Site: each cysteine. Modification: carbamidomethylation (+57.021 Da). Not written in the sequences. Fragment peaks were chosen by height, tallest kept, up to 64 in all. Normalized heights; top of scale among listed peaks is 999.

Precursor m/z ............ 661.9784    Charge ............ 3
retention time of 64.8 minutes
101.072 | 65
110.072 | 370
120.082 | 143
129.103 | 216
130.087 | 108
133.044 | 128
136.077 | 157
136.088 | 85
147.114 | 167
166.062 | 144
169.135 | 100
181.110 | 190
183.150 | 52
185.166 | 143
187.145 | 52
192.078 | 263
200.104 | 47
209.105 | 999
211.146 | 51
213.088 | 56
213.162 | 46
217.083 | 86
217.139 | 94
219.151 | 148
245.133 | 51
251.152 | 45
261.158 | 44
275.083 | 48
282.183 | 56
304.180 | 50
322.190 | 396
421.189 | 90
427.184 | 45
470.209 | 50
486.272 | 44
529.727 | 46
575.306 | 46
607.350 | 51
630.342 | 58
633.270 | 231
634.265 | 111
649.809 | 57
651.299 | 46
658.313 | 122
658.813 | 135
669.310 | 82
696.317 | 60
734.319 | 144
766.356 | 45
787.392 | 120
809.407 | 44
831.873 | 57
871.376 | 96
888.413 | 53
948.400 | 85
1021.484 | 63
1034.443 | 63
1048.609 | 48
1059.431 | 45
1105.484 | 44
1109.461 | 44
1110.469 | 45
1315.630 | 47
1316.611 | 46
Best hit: AHLMSQ[Deamidated]PLAYHTPDCNK
Est. probability: 99%
Modifications: deamidation on Q6 | Theoretical neutral mass: 1982.8979 Da | Source protein: Betaine--homocysteine S-methyltransferase 1 (BHMT, Q93088) | Order not fixed by the main ion series: A1-H2, M4-Q6, P13-D14
Matched peaks: y1 = 147.114 | y2 = 261.158 | y3 = 421.189 | y5 = 633.270 | y6 = 734.319 | y7 = 871.376 | y8 = 1034.443 | y9 = 1105.484 | y11 = 1315.630 | y11++ = 658.313 | y14++ = 831.873 | y15++ = 888.413 | b2 = 209.105 | b3 = 322.190 | b6 = 669.310 | b7 = 766.356 | y1-H2O = 129.103 | y1-NH3 = 130.087 | y7-H2O++ = 427.184 | b3-H2O = 304.180 | b6-H2O = 651.299 | a2 = 181.110 | internal-PL-CO = 183.150 | internal-PL = 211.146 | internal-PD = 213.088 | internal-SQ[Deamidated] = 217.083 | internal-LM-CO = 217.139 | internal-LM = 245.133 | internal-HL = 251.152 | internal-CN = 275.083 | internal-PLA = 282.183 | immonium H = 110.072 | immonium C(cam) = 133.044 | immonium Y = 136.077 | y11++ isotope = 658.813

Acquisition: The sample was taken from Homo sapiens. Experimental condition: method: Q Exactive, LC-MS/MS. Digested with trypsin. Fragmentation used: HCD.